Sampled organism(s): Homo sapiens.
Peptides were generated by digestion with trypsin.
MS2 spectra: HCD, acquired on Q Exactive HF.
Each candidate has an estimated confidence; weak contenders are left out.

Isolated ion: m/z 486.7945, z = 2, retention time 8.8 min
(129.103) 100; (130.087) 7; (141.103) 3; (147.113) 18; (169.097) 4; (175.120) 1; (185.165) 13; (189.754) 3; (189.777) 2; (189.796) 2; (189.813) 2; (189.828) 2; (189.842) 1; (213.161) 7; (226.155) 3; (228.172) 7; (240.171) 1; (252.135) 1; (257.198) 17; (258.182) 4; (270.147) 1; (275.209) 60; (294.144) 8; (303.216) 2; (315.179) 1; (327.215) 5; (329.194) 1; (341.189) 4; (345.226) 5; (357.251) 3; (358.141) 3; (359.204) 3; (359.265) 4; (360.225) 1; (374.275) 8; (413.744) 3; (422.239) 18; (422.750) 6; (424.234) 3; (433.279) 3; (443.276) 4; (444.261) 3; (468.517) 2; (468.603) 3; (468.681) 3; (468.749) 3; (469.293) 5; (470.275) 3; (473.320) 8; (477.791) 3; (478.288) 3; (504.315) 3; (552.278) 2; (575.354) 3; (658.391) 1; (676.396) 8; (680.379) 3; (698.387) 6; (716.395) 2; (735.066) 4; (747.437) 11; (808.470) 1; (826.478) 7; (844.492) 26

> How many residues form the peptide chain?
Residues: 10.

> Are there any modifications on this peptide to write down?
Negative.

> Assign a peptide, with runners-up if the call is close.
KPATAAGTKK (high)

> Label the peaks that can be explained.
y1-H2O = 129.10; y2 = 275.21; y9 = 844.49; y1 = 147.11; y2-H2O = 257.20; y8 = 747.44; y7 = 676.40; y1-NH3 = 130.09; b9 = 826.48; b8 = 698.39; y9²⁺ = 422.75; y2-NH3 = 258.18; PA internal = 169.10; b8-H2O = 680.38; y5 = 504.32; y6 = 575.35; y4 = 433.28; prec-NH3²⁺ = 478.29; PA-CO internal = 141.10; b2 = 226.16; prec-H2O²⁺ = 477.79; b9²⁺ = 413.74; y7-H2O = 658.39; PAT-H2O internal = 252.14; PAT internal = 270.15; b9-H2O = 808.47

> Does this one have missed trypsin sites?
The missed-cleavage count is 1, with no cut after K9.